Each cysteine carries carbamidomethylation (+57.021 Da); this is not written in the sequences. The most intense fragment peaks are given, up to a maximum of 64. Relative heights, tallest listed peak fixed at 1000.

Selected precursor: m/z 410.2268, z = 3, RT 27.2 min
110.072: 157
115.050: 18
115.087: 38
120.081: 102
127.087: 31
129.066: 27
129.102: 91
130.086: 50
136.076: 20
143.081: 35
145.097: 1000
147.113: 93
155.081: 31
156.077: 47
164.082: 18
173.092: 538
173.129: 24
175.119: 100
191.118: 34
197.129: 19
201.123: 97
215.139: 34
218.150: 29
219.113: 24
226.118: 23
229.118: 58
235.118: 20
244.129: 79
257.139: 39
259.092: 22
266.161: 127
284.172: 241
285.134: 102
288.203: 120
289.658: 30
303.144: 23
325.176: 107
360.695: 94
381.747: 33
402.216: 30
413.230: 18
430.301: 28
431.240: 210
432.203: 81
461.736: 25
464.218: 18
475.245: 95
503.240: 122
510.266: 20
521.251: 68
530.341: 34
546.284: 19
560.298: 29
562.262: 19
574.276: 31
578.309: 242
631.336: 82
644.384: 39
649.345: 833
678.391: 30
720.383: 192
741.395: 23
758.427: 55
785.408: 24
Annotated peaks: 175.119 -> y1 | 288.203 -> y2 | 530.341 -> y3 | 644.384 -> y4 | 758.427 -> y5 | 229.118 -> b2 | 741.395 -> y5-17 | 201.123 -> a2
Candidate peptides:
#1 VEEINNK[+114.0429]LR, probability 90%
PTMs: a diglycine remnant of ubiquitin on K7
Elemental formula: C51H89N17O18
Explained intensity: 9%
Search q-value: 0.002
From protein: Branchpoint-bridging protein (A0A0F7SFV0)
Position in protein: 185-193
Protein's organism: Phaffia rhodozyma
Precursor neutral mass: 1227.659 Da
Order taken from the database: V1-E2, E3-I4
Looks chimeric with: TAAFFHK, 2+, precursor 411.22. Ions: 147.113 -> y1 | 173.092 -> b2 | 244.129 -> b3 | 284.172 -> y2 | 431.240 -> y3 | 578.309 -> y4 | 649.345 -> y5 | 720.383 -> y6

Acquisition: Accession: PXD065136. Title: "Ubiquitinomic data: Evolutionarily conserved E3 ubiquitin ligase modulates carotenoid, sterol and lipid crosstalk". Origin (species): Phaffia rhodozyma. Recorded for this sample: strain: CBS 6938; genotype: wild type; material: cells; time: 12 h culture; extract: K-ε-GG ubiquitin remnant peptide enrichment. Enzymatic digestion was performed using trypsin. Precursors were fragmented using HCD; instrument: Q Exactive HF-X.